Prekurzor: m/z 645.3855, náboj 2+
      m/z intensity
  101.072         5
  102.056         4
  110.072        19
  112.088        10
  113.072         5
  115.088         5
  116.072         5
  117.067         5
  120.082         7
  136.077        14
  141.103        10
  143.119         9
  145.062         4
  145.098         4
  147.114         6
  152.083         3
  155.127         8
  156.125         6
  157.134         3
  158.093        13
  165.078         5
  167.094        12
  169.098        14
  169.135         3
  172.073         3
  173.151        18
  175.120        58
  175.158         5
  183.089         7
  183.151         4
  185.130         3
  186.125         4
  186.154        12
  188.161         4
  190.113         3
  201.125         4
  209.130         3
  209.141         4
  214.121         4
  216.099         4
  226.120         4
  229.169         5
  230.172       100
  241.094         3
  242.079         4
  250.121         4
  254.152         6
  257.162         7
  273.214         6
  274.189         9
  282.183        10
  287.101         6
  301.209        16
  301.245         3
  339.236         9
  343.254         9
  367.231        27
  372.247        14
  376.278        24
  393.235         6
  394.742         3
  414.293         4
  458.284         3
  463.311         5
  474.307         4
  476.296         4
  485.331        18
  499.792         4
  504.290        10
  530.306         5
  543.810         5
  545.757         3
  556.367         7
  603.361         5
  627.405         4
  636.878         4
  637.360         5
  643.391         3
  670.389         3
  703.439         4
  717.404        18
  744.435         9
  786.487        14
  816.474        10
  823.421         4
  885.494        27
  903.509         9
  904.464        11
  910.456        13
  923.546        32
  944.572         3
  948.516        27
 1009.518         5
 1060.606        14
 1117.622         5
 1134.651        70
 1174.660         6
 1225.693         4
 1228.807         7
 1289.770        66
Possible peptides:
1) (tmt)-HHVNVSLVR (firm)
Modified residues: a TMT 6/10/11-plex tag on the N-terminus
Elemental formula: C54[13C]4H97N18[15N]O14
Monoisotopic mass: 1288.7567 Da
Cleavages seen: 8 of 8
From protein: Branched-chain-amino-acid aminotransferase (ilvE, Q0KE61)
Species: Cupriavidus necator
Explained peaks: immonium H (110.072), immonium R-NH3 (112.088), y1-NH3 (158.093), y1 (175.120), whole tag (230.172), y2-NH3 (257.162), y2 (274.189), a1 (339.236), b1 (367.231), y4 (474.307), a2 (476.296), b7-H2O(2+) (499.792), b2 (504.290), b3 (603.361), precursor-NH3(2+) (636.878), y6-NH3 (670.389), b4 (717.404), y7 (786.487), b5 (816.474), b6-H2O (885.494), b6 (903.509), y8 (923.546), precursor (1289.770)

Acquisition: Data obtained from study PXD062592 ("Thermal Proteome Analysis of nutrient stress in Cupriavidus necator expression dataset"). The sample under study is from Cupriavidus necator H16. The sample: strain: H16; material: cells. The protease used was trypsin. Analysis was carried out on Q Exactive. Note that fragments of known charge are reported as if singly charged.